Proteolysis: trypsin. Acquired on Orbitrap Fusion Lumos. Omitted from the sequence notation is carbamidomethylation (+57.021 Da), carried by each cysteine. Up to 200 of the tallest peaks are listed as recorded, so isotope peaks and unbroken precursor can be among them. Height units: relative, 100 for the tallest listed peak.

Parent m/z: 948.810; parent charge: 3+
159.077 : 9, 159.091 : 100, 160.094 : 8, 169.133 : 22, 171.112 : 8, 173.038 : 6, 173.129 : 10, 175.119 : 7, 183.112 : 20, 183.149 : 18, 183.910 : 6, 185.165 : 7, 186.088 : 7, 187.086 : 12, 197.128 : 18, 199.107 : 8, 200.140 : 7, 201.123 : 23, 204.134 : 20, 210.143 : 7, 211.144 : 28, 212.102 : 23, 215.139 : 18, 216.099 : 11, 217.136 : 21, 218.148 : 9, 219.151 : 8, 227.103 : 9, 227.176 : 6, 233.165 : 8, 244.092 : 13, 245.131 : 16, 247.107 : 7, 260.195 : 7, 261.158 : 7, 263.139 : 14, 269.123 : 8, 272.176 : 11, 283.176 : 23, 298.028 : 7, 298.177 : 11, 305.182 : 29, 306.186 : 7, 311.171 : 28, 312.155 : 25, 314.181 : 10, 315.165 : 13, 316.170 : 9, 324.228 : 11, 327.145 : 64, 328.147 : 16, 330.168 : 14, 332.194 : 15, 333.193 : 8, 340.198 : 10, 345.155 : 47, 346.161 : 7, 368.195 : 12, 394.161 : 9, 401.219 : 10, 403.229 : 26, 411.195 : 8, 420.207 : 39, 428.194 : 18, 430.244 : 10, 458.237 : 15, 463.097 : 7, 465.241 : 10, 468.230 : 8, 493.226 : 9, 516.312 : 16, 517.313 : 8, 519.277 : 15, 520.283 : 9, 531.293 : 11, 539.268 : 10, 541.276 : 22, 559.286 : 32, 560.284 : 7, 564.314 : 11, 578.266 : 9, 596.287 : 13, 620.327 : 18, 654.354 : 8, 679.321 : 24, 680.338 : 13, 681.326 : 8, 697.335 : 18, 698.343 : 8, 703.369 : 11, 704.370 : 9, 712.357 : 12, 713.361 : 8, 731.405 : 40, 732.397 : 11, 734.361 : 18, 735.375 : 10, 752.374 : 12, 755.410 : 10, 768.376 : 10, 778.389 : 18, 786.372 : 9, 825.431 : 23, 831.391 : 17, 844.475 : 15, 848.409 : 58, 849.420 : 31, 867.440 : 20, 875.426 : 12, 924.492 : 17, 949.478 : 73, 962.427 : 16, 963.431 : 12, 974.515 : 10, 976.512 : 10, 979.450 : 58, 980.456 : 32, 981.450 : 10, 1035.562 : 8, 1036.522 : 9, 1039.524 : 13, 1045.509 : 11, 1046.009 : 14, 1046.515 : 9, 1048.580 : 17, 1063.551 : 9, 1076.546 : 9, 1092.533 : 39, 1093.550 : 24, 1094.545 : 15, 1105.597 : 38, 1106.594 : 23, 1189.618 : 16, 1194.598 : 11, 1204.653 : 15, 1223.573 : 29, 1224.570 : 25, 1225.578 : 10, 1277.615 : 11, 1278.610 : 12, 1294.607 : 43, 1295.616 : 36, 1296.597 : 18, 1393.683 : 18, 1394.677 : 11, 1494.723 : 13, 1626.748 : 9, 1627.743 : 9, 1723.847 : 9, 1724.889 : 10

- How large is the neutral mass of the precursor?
  Multiplying (m/z − 1.00728) by 3 gives a neutral mass of 2843.408 Da.

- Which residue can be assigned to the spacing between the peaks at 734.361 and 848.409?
  Delta = 114.048; match: asparagine (N) (residue mass 114.043).

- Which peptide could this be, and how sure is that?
  ASWITPVPGGVGPMTVAMLMNNTVDSAK
Probability: 99%
Alternatives: none found

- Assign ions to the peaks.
  - b2, 159.077
- Imm-W, 159.091
- Imm-W M+1, 160.094
- int. PV-CO, 169.133
- int. VA, 171.112
- int. PV, 197.128
- int. TP, 199.107
- y2-H2O, 200.140
- y2-NH3, 201.123
- int. PGG, 212.102
- int. IT, 215.139
- int. NT, 216.099
- int. ML-CO, 217.136
- y2, 218.148
- int. ML, 245.131
- int. TPV, 298.177
- y3, 305.182
- y3 M+1, 306.186
- int. VPGG, 311.171
- int. NTV, 315.165
- int. AML, 316.170
- b3-H2O, 327.145
- b3-H2O M+1, 328.147
- b3, 345.155
- b3 M+1, 346.161
- int. PGGVG, 368.195
- int. WIT, 401.219
- y4, 420.207
- a4, 430.244
- b4, 458.237
- y5, 519.277
- y5 M+1, 520.283
- a5, 531.293
- b5-H2O, 541.276
- b5, 559.286
- y6, 620.327
- y13^2, 697.335
- y7, 734.361
- b7, 755.410
- y8-NH3, 831.391
- y8, 848.409
- y8 M+1, 849.420
- y9-NH3, 962.427
- y9-NH3 M+1, 963.431
- y9, 979.450
- y9 M+1, 980.456
- y21^2, 1045.509
- y21^2 M+1, 1046.009
- y21^2 M+2, 1046.515
- y10, 1092.533
- y11, 1223.573
- y11 M+1, 1224.570
- y11 M+2, 1225.578
- y12, 1294.607
- y12 M+1, 1295.616
- y13, 1393.683
- y13 M+1, 1394.677
- y14, 1494.723

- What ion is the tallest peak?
  What appears at m/z 159.091 is Imm-W, namely the immonium ion of tryptophan.

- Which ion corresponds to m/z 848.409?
  Identity of m/z 848.409: y8 - the last 8 residues (NNTVDSAK), charge 1+.